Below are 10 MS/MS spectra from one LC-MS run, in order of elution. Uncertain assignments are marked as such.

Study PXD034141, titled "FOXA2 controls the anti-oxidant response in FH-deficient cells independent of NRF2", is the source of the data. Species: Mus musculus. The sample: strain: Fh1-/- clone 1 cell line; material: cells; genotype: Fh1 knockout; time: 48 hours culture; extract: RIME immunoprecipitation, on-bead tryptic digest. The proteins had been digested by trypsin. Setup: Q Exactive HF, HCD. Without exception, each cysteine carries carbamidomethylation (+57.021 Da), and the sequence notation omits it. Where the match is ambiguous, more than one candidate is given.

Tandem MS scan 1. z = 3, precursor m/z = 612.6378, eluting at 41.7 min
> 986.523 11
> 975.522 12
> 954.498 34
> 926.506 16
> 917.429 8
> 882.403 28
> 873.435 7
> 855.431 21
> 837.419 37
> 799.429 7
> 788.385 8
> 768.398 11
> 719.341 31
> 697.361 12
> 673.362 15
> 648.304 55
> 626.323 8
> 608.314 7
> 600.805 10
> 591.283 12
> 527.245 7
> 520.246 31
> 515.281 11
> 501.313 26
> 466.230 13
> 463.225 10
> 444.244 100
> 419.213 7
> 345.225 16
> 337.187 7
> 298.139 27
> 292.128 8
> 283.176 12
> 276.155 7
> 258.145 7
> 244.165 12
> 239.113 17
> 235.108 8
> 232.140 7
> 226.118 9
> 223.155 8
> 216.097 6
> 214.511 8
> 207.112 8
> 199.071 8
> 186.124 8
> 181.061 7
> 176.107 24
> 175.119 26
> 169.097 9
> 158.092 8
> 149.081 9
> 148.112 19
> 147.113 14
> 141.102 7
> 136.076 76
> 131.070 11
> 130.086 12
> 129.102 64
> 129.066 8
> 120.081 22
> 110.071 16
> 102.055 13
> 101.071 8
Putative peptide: (fo)-VRPASSAASVYAGAGGSGSR
How sure: 45%
Alternative assignments: VRPAS(fo)SAASVYAGAGGSGSR (confidence 15%); VRPASS(fo)AASVYAGAGGSGSR (confidence 15%); something unlisted (confidence 25%)
The site of the modification is ambiguous.
Neutral mass: 1834.892 Da
Fragment assignments (top candidate):
ion	m/z
y1	175.119
y5	463.225
y6	520.246
y7	591.283
y8	648.304
y9	719.341
y10	882.403
b6	626.323
b7	697.361
b8	768.398
b9	855.431
b10	954.498
y1-NH3	158.092
b6-H2O	608.314
b9-H2O	837.419
b9-H2O^2	419.213
a10	926.506
int. ASV	258.145
int. YAG	292.128
Y immonium	136.076

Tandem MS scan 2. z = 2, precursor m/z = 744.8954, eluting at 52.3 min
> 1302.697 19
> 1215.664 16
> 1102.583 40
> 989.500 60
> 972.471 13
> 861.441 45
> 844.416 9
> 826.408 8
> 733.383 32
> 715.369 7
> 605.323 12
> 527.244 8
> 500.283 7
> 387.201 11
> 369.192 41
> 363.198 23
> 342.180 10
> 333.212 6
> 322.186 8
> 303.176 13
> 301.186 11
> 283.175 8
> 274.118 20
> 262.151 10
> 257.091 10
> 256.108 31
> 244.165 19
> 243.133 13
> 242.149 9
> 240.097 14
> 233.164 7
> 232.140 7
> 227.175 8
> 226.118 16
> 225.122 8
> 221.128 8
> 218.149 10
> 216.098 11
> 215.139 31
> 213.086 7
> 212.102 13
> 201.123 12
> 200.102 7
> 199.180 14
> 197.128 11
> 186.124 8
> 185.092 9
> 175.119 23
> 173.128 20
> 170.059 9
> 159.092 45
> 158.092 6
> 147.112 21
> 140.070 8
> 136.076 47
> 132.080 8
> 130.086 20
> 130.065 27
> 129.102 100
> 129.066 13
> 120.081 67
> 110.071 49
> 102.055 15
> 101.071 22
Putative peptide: WSLLQQQK(glut)TSR
How sure: 90%
Alternative assignments: none
Modifications: glutarylation on K8
Theoretical neutral mass: 1487.7732 Da
Backbone bonds with an ion: 10 of 10
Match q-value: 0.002
Neutral mass: 1487.776 Da
Order not shown by the fragments: none
Fragment assignments:
ion	m/z
y1	175.119
y2	262.151
y3	363.198
y4	605.323
y5	733.383
y6	861.441
y7	989.500
y8	1102.583
y9	1215.664
y10	1302.697
b2	274.118
b3	387.201
b4	500.283
y1-NH3	158.092
y5-H2O	715.369
y6-NH3	844.416
y7-NH3	972.471
b2-H2O	256.108
b3-H2O	369.192
Q immonium	101.071
W immonium	159.092

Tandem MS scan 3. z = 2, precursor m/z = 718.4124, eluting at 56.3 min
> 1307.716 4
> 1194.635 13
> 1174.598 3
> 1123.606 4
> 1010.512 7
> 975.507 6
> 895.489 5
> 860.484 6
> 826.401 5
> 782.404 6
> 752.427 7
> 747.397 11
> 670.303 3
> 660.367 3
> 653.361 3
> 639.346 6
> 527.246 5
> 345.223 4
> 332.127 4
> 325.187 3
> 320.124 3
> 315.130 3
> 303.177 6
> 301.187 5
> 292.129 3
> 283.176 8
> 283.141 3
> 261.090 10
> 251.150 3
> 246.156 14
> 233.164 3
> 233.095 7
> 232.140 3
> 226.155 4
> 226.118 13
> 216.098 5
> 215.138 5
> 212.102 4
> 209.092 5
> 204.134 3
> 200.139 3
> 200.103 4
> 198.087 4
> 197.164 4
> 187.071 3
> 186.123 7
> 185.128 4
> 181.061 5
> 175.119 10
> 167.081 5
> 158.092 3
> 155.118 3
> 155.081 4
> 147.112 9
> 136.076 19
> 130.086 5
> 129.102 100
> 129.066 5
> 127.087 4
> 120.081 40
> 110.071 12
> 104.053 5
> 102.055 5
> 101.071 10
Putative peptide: KLALDIEITTYR
How sure: 90%
Alternative assignments: none
Modifications: none
Theoretical neutral mass: 1434.8082 Da
Backbone bonds with an ion: 8 of 11
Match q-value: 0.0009
Neutral mass: 1434.810 Da
Order not shown by the fragments: I8-Y11
Fragment assignments:
ion	m/z
y1	175.119
y5	653.361
y6	782.404
y7	895.489
y8	1010.512
y9	1123.606
y10	1194.635
y11	1307.716
y1-NH3	158.092
E immonium	102.055
Y immonium	136.076

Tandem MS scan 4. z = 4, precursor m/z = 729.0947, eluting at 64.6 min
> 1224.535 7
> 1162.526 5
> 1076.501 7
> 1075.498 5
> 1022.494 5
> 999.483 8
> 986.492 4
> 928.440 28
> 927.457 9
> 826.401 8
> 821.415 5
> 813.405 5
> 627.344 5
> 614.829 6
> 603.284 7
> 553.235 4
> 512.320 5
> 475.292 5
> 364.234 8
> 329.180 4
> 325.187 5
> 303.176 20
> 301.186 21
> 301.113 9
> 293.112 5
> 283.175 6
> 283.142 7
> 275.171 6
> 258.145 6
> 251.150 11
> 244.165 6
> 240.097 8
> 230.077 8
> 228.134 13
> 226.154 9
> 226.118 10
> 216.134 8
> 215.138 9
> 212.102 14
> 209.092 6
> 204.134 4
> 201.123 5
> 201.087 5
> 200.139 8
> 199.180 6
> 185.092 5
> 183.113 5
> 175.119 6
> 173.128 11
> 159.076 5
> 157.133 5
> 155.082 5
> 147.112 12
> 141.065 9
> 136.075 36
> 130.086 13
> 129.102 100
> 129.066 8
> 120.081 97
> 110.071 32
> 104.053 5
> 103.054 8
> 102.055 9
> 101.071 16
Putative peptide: RLLEDGEDFSLNDALDSSNSMQTVQK as its M+1 isotope
How sure: 80%
Alternative assignments: RLLEDGEDFSLN(deam)DALDSSNSMQTVQK (confidence 5%)
A deamidated peptide is hard to tell from a heavier isotope of the unmodified one.
Neutral mass: 2912.350 Da (M+1 peak)
Fragment assignments (top candidate):
ion	m/z
y1	147.112
y2	275.171
y4	475.292
y7	821.415
y9	1022.494
y11	1224.535
b4	512.320
b5	627.344
b7	813.405
b8	928.440
b9	1075.498
b10	1162.526
y1-H2O	129.102
y1-NH3	130.086
y2-NH3	258.145
int. NDA	301.113
int. QTV	329.180
Q immonium	101.071
E immonium	102.055
M immonium	104.053
F immonium	120.081
b9 M+1	1076.501

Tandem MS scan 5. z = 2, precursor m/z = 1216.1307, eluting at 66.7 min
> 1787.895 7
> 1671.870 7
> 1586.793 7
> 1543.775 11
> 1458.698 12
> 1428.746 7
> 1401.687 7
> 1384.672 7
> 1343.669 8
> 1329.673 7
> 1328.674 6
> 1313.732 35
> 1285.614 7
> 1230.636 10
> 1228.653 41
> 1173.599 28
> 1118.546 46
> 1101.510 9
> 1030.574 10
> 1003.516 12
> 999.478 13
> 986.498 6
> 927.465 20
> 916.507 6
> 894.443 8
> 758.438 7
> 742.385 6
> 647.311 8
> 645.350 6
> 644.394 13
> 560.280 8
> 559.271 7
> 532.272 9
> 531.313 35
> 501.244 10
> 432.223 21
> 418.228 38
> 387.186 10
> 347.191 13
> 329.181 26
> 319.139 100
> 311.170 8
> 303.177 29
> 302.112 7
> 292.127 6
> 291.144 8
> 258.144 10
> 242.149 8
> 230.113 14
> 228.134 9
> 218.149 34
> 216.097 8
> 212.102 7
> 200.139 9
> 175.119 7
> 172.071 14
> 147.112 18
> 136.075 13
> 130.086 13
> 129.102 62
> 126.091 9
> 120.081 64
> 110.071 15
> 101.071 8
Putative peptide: NGFIQSLKDDPSVSK(ac)EILAEAK
How sure: 90%
Alternative assignments: none
Modifications: acetylation on K15
Theoretical neutral mass: 2430.2642 Da
Backbone bonds with an ion: 16 of 21
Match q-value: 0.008
Neutral mass: 2430.247 Da
Order not shown by the fragments: N1-G2, P11-V13, S14-E16
Fragment assignments:
ion	m/z
y1	147.112
y2	218.149
y3	347.191
y4	418.228
y5	531.313
y6	644.394
y9	1030.574
y12	1313.732
y13	1428.746
y14	1543.775
y15	1671.870
b2	172.071
b3	319.139
b4	432.223
b5	560.280
b6	647.311
b9	1003.516
b10	1118.546
b13	1401.687
b16	1787.895
b16^2	894.443
y1-H2O	129.102
y1-NH3	130.086
y2-H2O	200.139
y3-H2O	329.181
b3-NH3	302.112
b7-H2O	742.385
b9-NH3	986.498
b10-NH3	1101.510
b12-NH3	1285.614
b13-NH3	1384.672
a3	291.144
int. QS	216.097
int. IQ	242.149
int. SK(ac)	258.144
int. SK(ac)E	387.186
Q immonium	101.071
F immonium	120.081
K(ac)-NH3 immonium	126.091

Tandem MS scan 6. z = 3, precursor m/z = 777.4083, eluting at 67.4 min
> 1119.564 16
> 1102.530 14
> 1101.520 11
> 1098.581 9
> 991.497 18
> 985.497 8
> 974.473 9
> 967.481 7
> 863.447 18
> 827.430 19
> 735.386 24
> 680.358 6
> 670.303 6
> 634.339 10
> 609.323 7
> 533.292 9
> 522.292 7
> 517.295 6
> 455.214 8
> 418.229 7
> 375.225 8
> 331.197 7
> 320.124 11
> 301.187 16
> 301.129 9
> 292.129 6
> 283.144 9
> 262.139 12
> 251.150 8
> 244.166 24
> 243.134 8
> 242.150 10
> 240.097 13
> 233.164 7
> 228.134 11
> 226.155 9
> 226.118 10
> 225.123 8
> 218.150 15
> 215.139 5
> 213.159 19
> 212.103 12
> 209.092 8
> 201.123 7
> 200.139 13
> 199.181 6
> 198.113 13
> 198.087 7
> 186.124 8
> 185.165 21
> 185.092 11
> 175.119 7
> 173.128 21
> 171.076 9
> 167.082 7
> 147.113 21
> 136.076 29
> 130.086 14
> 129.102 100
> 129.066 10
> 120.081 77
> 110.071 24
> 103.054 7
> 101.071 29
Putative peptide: VLETK(glut)WNLLQQQTTTTSPK
How sure: 85%
Alternative assignments: something unlisted (confidence 15%)
Modifications: glutarylation on K5
Theoretical neutral mass: 2329.2165 Da
Backbone bonds with an ion: 12 of 18
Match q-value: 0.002
Neutral mass: 2329.203 Da
Order not shown by the fragments: V1-L2, E3-N7
Fragment assignments:
ion	m/z
y1	147.113
y2	244.166
y3	331.197
y5	533.292
y6	634.339
y7	735.386
y8	863.447
y9	991.497
y10	1119.564
b2	213.159
b7	985.497
b8	1098.581
y1-H2O	129.102
y1-NH3	130.086
y2-H2O	226.155
y9-NH3	974.473
y10-NH3	1102.530
b7-H2O	967.481
a2	185.165
Q immonium	101.071

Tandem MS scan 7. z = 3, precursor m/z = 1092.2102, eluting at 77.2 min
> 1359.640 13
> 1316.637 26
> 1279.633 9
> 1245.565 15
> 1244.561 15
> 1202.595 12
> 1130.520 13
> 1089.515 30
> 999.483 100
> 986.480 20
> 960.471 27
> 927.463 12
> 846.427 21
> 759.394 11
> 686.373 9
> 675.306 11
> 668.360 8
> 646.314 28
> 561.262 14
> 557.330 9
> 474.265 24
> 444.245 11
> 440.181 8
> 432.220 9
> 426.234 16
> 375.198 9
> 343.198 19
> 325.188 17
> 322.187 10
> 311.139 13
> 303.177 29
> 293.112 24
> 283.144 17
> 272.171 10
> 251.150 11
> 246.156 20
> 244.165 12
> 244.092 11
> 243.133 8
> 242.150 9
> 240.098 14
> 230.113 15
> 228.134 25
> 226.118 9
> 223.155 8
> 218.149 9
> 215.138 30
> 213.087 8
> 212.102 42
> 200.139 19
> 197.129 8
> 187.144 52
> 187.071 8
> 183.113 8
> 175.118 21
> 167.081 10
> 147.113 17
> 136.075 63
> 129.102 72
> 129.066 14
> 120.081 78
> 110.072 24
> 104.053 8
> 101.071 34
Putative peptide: TLQTLEIDLDSMKN(deam)QNINLENSLGDVEAR
How sure: 40%
Alternative assignments: TLQTLEIDLDSMKNQN(deam)INLENSLGDVEAR (confidence 40%); TLQTLEIDLDSMKNQNINLENSLGDVEAR as its M+1 isotope (confidence 10%); TLQTLEIDLDSMKNQ(deam)NINLENSLGDVEAR (confidence 5%)
Neutral mass: 3273.609 Da
Fragment assignments (top candidate):
ion	m/z
y1	175.118
y2	246.156
y3	375.198
y4	474.265
y6	646.314
y7	759.394
y8	846.427
y9	960.471
y10	1089.515
y11	1202.595
y12	1316.637
y24^2	1359.640
b2	215.138
b3	343.198
b4	444.245
b5	557.330
b6	686.373
b2-H2O	197.129
b3-H2O	325.188
b4-H2O	426.234
b6-H2O	668.360
a2	187.144
Q immonium	101.071
M immonium	104.053

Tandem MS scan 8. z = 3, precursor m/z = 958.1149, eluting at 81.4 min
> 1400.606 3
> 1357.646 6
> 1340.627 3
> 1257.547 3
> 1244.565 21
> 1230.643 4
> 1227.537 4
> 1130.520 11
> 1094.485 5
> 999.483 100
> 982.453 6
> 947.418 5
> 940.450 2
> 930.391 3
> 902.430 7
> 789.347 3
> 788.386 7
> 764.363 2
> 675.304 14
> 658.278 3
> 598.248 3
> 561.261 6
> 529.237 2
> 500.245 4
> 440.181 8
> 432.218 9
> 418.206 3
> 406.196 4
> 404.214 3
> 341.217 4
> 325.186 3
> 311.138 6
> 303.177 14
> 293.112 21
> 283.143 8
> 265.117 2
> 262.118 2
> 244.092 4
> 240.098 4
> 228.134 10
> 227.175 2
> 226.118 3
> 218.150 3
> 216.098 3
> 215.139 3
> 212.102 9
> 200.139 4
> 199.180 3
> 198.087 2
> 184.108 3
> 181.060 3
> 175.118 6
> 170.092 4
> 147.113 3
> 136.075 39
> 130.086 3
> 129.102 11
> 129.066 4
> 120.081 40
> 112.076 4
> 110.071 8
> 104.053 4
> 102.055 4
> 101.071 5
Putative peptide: FNK(fo)DQQSAFYEILNM(ox)PNLNEEQR
How sure: 80%
Alternative assignments: (fo)-FNKDQQSAFYEILNM(ox)PNLNEEQR (confidence 10%)
The site of the modification is ambiguous.
Neutral mass: 2871.323 Da
Fragment assignments (top candidate):
ion	m/z
y1	175.118
y2	303.177
y3	432.218
y4	561.261
y5	675.304
y6	788.386
y7	902.430
y8	999.483
y8^2	500.245
b2	262.118
b3	418.206
b6	789.347
b8	947.418
b9	1094.485
b10	1257.547
y5-NH3	658.278
y8-NH3	982.453
b8-NH3	930.391
int. PN-CO	184.108
int. QS-H2O	198.087
int. IL-CO	199.180
int. LN-CO	200.139
int. PN	212.102
int. QS	216.098
int. IL	227.175
int. LN	228.134
int. DQ	244.092
int. YE-CO	265.117
int. FY-CO	283.143
int. YE	293.112
int. FY	311.138
int. PNL	325.186
int. ILN	341.217
int. YEI	406.196
int. FYE	440.181
Q immonium	101.071
E immonium	102.055
M immonium	104.053
F immonium	120.081
Y immonium	136.075

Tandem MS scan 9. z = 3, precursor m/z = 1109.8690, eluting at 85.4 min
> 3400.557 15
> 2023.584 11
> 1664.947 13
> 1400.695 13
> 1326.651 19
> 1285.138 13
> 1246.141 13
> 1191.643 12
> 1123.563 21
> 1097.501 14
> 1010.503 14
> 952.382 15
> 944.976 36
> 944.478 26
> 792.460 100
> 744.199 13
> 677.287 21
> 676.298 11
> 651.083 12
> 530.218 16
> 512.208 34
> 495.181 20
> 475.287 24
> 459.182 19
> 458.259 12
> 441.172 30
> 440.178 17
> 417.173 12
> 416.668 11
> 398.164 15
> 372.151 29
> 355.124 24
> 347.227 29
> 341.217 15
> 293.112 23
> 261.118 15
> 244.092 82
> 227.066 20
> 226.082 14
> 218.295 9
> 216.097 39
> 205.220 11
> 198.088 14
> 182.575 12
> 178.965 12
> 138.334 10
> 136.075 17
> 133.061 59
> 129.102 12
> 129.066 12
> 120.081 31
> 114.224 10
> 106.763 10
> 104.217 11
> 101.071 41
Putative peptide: DQQSAFYEILNMPNLNEEQRN(deam)GFIQSLK
How sure: 90%
Alternative assignments: none
Modifications: deamidation on N21
Theoretical neutral mass: 3326.5878 Da
Backbone bonds with an ion: 11 of 27
Neutral mass: 3326.585 Da
Order not shown by the fragments: D1-Q2, Y7-I9, L10-M12, P13-E18, Q19-N21, G22-I24, S26-K28
Fragment assignments:
ion	m/z
y3	347.227
y4	475.287
y7	792.460
y10	1191.643
y16^2	944.478
y19^2	1123.563
b2	244.092
b3	372.151
b4	459.182
b5	530.218
b6	677.287
y1-H2O	129.102
y4-NH3	458.259
b2-H2O	226.082
b2-NH3	227.066
b3-NH3	355.124
b4-H2O	441.172
b5-H2O	512.208
a2	216.097
int. YE	293.112
int. ILN	341.217
int. FYE	440.178
Q immonium	101.071
F immonium	120.081
Y immonium	136.075
y16^2 M+1	944.976

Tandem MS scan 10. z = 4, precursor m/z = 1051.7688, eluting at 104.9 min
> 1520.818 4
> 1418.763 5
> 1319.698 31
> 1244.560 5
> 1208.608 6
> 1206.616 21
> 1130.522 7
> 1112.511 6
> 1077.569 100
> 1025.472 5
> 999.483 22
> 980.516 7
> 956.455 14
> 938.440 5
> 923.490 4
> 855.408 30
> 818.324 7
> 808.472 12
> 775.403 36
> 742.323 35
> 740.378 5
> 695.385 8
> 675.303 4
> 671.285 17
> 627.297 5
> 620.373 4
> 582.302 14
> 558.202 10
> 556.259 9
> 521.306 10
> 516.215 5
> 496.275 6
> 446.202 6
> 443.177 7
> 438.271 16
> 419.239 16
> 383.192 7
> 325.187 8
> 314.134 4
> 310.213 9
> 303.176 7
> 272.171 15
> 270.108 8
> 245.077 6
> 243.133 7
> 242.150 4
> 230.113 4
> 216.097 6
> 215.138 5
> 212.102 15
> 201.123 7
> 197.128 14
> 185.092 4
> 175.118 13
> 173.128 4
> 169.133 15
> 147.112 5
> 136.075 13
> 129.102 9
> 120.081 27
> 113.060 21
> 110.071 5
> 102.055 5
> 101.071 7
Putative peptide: DPSEELALTSSPNFSQEDLGEPVLQTVLEPGDLLYFPR as its M+1 isotope
How sure: 60%
Alternative assignments: DPSEELALTSSPN(deam)FSQEDLGEPVLQTVLEPGDLLYFPR (confidence 20%); DPSEELALTSSPNFSQ(deam)EDLGEPVLQTVLEPGDLLYFPR (confidence 5%); something unlisted (confidence 15%)
A deamidated peptide is hard to tell from a heavier isotope of the unmodified one.
Neutral mass: 4203.046 Da (M+1 peak)
Fragment assignments (top candidate):
ion	m/z
y1	175.118
y2	272.171
y3	419.239
y4	582.302
y5	695.385
y6	808.472
y7	923.490
y8	980.516
y9	1077.569
y10	1206.616
y11	1319.698
y12	1418.763
b5	558.202
b6	671.285
b7	742.323
b8	855.408
b9	956.455
b11	1130.522
b9-H2O	938.440
b10-H2O	1025.472
b11-H2O	1112.511
a2	185.092
int. PV-CO	169.133
int. TV-CO	173.128
int. PV	197.128
int. TV	201.123
int. PN	212.102
int. LT	215.138
int. SQ	216.097
int. QT	230.113
int. LQ	242.150
int. EL	243.133
int. ED	245.077
int. PGD	270.108
int. PVL	310.213
int. PSE	314.134
int. GEPV	383.192
int. PVLQ	438.271
int. PSEE	443.177
int. SPNF	446.202
int. PGDLL	496.275
int. PSEEL	556.259
int. PSEELA	627.297
Q immonium	101.071
E immonium	102.055
F immonium	120.081
Y immonium	136.075